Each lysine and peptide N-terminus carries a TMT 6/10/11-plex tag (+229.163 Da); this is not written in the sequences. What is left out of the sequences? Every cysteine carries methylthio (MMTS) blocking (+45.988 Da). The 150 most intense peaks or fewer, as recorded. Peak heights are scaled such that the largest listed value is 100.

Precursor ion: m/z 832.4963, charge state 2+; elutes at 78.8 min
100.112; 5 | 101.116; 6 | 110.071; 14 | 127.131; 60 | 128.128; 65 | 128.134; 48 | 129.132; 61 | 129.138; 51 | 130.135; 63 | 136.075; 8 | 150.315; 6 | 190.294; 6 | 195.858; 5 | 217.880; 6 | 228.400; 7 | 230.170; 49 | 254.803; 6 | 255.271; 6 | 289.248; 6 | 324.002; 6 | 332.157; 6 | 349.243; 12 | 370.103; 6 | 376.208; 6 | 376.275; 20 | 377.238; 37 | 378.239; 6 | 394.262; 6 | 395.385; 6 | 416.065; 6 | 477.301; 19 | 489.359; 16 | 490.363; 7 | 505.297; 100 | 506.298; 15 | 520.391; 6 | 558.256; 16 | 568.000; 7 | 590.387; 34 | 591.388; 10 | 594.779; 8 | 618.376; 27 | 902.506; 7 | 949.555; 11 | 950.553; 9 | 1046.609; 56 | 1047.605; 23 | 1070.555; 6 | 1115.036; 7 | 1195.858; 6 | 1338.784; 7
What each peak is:
376.275: y1
489.359: y2
949.555: y6
1046.609: y7
377.238: b1
505.297: b2
618.376: b3
349.243: a1
477.301: a2
590.387: a3
558.256: int PPYAE
136.075: Imm-Y
230.170: whole tag
127.131: reporter ion
128.128: reporter ion
128.134: reporter ion
129.132: reporter ion
129.138: reporter ion
130.135: reporter ion
378.239: b1 iso1
490.363: y2 iso1
506.298: b2 iso1
591.388: a3 iso1
950.553: y6 iso1
1047.605: y7 iso1
Proposed peptides:
1) FQIPPYAELK 98%
Mods: only the fixed ones
Elemental formula: C75[13C]8H128N14[15N]2O19
Bond coverage: 6 of 9
From protein: Peptidyl-prolyl cis-trans isomerase FKBP4 (FKBP4, P27124)
Position in protein: 235-244

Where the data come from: Sample organism: Oryctolagus cuniculus. Sample details: strain: New Zealand White; material: left ventricular myocardium; tmt channels: daunorubicin-treated and saline control, 3 animals each. Digestion of the proteins employed trypsin. Setup: Q Exactive, HCD.